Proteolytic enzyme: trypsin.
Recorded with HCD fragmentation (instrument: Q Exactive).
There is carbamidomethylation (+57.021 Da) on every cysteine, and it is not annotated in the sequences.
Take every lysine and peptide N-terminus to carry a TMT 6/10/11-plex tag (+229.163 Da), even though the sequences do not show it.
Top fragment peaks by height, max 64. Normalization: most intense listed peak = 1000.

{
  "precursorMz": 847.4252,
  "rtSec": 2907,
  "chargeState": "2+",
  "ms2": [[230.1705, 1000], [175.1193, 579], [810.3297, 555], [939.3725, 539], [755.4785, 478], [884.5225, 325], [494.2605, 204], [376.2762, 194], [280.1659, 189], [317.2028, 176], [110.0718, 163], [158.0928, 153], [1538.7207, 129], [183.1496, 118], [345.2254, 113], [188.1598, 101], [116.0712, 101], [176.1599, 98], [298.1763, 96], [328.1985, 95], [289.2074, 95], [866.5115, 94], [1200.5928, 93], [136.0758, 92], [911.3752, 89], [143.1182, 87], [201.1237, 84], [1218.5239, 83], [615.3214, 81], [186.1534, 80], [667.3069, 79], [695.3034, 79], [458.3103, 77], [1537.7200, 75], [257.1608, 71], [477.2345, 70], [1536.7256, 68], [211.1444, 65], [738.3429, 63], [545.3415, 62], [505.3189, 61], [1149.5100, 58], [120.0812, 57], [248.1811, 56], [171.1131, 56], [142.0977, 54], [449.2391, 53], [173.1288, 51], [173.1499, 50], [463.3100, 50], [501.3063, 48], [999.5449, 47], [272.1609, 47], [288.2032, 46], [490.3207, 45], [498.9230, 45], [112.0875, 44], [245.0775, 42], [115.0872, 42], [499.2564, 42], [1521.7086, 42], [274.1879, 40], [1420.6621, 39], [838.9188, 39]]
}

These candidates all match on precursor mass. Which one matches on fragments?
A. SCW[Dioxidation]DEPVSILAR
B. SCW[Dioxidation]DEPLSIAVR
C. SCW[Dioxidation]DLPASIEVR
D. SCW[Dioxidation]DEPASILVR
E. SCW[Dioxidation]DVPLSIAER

B, SCW[Dioxidation]DEPLSIAVR.

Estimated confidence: probable, 90%
Fragment ions:
112.0875	Imm-R-NH3
143.1182	internal-AV-CO
158.0928	y1-NH3
171.1131	internal-AV
173.1288	internal-LS-CO
175.1193	y1
183.1496	internal-PL-CO
201.1237	internal-LS
211.1444	internal-PL
230.1705	intact tag
245.0775	internal-DE
257.1608	y2-NH3
272.1609	internal-SIA
274.1879	y2
280.1659	internal-PLS-H2O
289.2074	a1
298.1763	internal-PLS
317.2028	b1
328.1985	y3-NH3
345.2254	y3
449.2391	a2
458.3103	y4
477.2345	b2
545.3415	y5
667.3069	a3
695.3034	b3
755.4785	y7
810.3297	b4
838.9188	parent-NH3++
866.5115	y8-H2O
884.5225	y8
911.3752	a5
939.3725	b5
999.5449	y9
1149.5100	b7
1200.5928	y10-NH3
1218.5239	b8-H2O
1420.6621	b10